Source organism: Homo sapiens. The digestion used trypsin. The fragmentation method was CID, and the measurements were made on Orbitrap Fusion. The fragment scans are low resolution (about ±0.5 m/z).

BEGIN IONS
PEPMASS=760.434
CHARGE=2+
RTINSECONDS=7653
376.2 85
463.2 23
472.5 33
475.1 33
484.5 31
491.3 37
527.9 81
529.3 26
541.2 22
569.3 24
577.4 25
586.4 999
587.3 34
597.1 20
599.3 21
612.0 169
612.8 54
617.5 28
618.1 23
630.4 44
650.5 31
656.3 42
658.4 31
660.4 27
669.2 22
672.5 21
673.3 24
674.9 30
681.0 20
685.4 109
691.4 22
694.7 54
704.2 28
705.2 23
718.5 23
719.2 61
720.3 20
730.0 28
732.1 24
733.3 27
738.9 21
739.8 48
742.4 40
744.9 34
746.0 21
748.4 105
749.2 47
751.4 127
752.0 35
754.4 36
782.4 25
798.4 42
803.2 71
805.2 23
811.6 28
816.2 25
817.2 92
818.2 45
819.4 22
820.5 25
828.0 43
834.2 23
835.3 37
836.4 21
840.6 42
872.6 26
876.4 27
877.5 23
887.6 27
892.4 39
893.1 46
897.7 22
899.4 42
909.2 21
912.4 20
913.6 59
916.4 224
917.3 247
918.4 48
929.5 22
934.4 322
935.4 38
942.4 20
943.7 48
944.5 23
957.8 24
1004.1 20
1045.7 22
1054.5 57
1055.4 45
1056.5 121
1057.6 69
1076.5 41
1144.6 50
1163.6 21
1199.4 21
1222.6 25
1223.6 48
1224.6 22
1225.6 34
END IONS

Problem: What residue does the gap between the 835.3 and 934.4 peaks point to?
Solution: The spacing comes out at 99.1. That corresponds to valine (V), residue mass 99.1.

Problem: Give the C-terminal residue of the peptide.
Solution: Lysine [K].

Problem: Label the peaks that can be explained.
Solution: y1 = 376.2, y3 = 586.4, y4 = 685.4, y6 = 913.6, y7 = 1076.5, y8 = 1163.6, b7 = 835.3, b8 = 934.4, b10 = 1144.6, b6-H2O = 704.2, b7-H2O = 817.2, b8-H2O = 916.4, b8-NH3 = 917.3, precursor-H2O++ = 751.4, y3 iso1 = 587.3, b7-H2O iso1 = 818.2, b7 iso1 = 836.4, b8-NH3 iso1 = 918.4, b8 iso1 = 935.4

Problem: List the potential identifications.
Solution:
1. ENLSYDLVPLK[+229.1629], almost certain, 99%

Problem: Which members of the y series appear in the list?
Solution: y1, y3, y4, y6, y7 and y8.

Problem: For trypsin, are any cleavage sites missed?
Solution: Missed cleavages: none.

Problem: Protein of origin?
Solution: Heat shock protein 105 kDa (HSPH1, Q92598), residues 85 to 95.

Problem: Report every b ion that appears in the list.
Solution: b7, b8 and b10.